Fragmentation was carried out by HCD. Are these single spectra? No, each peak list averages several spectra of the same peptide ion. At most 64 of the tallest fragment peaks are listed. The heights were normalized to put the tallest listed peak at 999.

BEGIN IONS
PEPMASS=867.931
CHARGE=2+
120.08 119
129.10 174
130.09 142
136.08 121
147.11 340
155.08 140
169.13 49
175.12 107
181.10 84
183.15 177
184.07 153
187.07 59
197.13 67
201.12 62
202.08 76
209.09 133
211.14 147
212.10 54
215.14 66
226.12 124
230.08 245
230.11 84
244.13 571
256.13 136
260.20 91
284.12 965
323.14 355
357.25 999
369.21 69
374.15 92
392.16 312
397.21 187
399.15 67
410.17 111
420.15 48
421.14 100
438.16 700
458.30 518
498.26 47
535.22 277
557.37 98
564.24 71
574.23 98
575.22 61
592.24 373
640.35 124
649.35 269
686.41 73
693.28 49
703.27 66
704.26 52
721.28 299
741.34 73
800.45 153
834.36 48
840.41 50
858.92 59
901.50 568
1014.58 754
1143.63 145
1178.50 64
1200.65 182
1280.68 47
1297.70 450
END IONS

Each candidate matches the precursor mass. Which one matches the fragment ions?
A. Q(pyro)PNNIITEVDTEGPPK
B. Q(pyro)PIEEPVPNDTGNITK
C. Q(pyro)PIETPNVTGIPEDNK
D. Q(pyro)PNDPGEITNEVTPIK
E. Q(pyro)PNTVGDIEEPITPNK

The answer is Q(pyro)PNDPGEITNEVTPIK, option D.

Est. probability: 0.99
Identified fragments: 147.11 [y1], 260.20 [y2], 357.25 [y3], 458.30 [y4], 557.37 [y5], 686.41 [y6], 800.45 [y7], 901.50 [y8], 1014.58 [y9], 1143.63 [y10], 1200.65 [y11], 1297.70 [y12], 649.35 [y12(2+)], 209.09 [b2], 323.14 [b3], 438.16 [b4], 535.22 [b5], 592.24 [b6], 721.28 [b7], 834.36 [b8], 1178.50 [b11], 129.10 [y1-H2O], 130.09 [y1-NH3], 1280.68 [y12-NH3], 640.35 [y12-H2O(2+)], 420.15 [b4-H2O], 421.14 [b4-NH3], 574.23 [b6-H2O], 703.27 [b7-H2O], 704.26 [b7-NH3], 181.10 [a2], 410.17 [a4], 564.24 [a6], 693.28 [a7], 858.92 [precursor-H2O(2+)], 155.08 [PG internal], 183.15 [PI-CO internal], 187.07 [GE internal], 197.13 [IT-H2O internal], 201.12 [VT internal], 202.08 [ND-CO internal], 211.14 [PI internal], 212.10 [PN internal], 215.14 [IT internal], 230.08 [ND internal], 284.12 [PGE internal], 397.21 [PGEI internal], 399.15 [DPGE internal], 498.26 [PGEIT internal]